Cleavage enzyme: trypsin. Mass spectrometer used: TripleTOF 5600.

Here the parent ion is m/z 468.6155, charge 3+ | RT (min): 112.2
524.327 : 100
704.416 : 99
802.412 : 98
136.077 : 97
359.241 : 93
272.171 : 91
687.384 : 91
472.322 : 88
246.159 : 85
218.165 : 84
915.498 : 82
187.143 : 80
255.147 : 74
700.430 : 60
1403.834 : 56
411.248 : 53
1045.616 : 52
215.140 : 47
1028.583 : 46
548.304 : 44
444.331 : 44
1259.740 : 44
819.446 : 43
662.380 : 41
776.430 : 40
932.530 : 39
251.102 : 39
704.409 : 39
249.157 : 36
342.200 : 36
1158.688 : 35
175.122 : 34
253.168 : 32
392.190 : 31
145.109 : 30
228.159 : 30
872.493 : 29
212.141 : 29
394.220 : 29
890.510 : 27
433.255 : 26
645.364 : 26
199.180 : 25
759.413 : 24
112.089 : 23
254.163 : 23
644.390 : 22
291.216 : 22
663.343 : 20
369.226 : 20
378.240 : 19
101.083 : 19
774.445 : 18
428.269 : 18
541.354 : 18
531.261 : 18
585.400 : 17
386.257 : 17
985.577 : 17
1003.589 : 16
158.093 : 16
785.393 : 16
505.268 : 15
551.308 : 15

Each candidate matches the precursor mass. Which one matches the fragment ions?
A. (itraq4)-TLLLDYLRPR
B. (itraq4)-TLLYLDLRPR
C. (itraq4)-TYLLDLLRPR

A: (itraq4)-TLLLDYLRPR. Matched b and y ion counts: 14 for A, 10 for B and 6 for C.

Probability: 99%
What each peak is:
136.08: immonium Y
145.11: intact tag
158.09: y(1)-NH3
175.12: y(1)
218.17: a(1)
246.16: b(1)
255.15: y(2)-NH3
272.17: y(2)
342.20: internal LLD
359.24: b(2)
411.25: y(3)-NH3
428.27: y(3)
433.26: internal YLR
444.33: a(3)
472.32: b(3)
524.33: y(4)-NH3
541.35: y(4)
585.40: b(4)
687.38: y(5)-NH3
700.43: b(5)
704.42: y(5)
802.41: y(6)-NH3
819.45: y(6)
915.50: y(7)-NH3
932.53: y(7)
1028.58: y(8)-NH3
1045.62: y(8)
1158.69: y(9)
1403.83: prec